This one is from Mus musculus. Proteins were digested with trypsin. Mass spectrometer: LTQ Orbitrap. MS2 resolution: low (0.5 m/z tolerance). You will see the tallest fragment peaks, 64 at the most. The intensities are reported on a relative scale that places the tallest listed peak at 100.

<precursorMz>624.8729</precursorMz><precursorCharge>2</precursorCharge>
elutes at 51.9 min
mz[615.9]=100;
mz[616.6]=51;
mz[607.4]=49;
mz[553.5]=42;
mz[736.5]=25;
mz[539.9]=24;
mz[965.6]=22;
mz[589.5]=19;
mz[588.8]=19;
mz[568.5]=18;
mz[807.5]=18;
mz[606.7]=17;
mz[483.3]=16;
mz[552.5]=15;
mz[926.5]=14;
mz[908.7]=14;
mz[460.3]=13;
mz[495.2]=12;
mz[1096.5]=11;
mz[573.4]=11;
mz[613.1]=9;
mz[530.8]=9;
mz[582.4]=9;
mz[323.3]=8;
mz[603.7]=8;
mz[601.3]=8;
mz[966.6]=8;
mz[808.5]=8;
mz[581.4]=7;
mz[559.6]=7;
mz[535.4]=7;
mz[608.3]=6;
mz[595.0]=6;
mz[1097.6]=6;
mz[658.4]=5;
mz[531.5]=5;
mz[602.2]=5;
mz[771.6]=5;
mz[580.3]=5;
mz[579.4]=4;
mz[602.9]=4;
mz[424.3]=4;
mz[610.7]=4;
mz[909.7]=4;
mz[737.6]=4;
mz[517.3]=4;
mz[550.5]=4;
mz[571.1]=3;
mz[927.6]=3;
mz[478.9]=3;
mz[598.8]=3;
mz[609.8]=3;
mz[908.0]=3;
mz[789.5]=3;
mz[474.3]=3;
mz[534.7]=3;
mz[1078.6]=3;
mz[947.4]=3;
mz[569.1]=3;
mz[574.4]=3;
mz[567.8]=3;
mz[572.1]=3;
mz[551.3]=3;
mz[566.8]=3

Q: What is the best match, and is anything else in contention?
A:
1. LGLGTAYIHGIK[Label:13C(6)]	99%

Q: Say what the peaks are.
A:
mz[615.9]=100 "parent-H2O++";
mz[616.6]=51 "?";
mz[607.4]=49 "?";
mz[553.5]=42 "?";
mz[736.5]=25 "y6";
mz[539.9]=24 "y10++ or b11-H2O++";
mz[965.6]=22 "y9";
mz[589.5]=19 "?";
mz[588.8]=19 "?";
mz[568.5]=18 "y11++";
mz[807.5]=18 "y7";
mz[606.7]=17 "?";
mz[483.3]=16 "y9++ or b10-H2O++";
mz[552.5]=15 "?";
mz[926.5]=14 "b9";
mz[908.7]=14 "y8";
mz[460.3]=13 "y4";
mz[495.2]=12 "b6-H2O";
mz[1096.5]=11 "b11";
mz[573.4]=11 "y5";
mz[613.1]=9 "?";
mz[530.8]=9 "y10-H2O++";
mz[582.4]=9 "?";
mz[323.3]=8 "y3 or b4-H2O";
mz[603.7]=8 "?";
mz[601.3]=8 "?";
mz[966.6]=8 "y9 13C";
mz[808.5]=8 "y7 13C";
mz[581.4]=7 "?";
mz[559.6]=7 "?";
mz[535.4]=7 "?";
mz[608.3]=6 "?";
mz[595.0]=6 "?";
mz[1097.6]=6 "b11 13C";
mz[658.4]=5 "b7-H2O";
mz[531.5]=5 "?";
mz[602.2]=5 "?";
mz[771.6]=5 "b8-H2O";
mz[580.3]=5 "?";
mz[579.4]=4 "?";
mz[602.9]=4 "?";
mz[424.3]=4 "b5-H2O";
mz[610.7]=4 "?";
mz[909.7]=4 "y8 13C";
mz[737.6]=4 "y6 13C";
mz[517.3]=4 "?";
mz[550.5]=4 "?";
mz[571.1]=3 "?";
mz[927.6]=3 "b9 13C";
mz[478.9]=3 "?";
mz[598.8]=3 "?";
mz[609.8]=3 "?";
mz[908.0]=3 "?";
mz[789.5]=3 "b8";
mz[474.3]=3 "?";
mz[534.7]=3 "?";
mz[1078.6]=3 "?";
mz[947.4]=3 "?";
mz[569.1]=3 "?";
mz[574.4]=3 "y5 13C";
mz[567.8]=3 "?";
mz[572.1]=3 "?";
mz[551.3]=3 "?";
mz[566.8]=3 "?"

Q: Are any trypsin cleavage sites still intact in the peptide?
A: No.

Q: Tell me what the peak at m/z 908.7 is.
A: Identity of m/z 908.7: y8 - the last 8 residues (TAYIHGIK), charge 1+.

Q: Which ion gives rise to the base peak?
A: m/z 615.9 corresponds to parent-H2O++, i.e. the whole peptide after loss of water.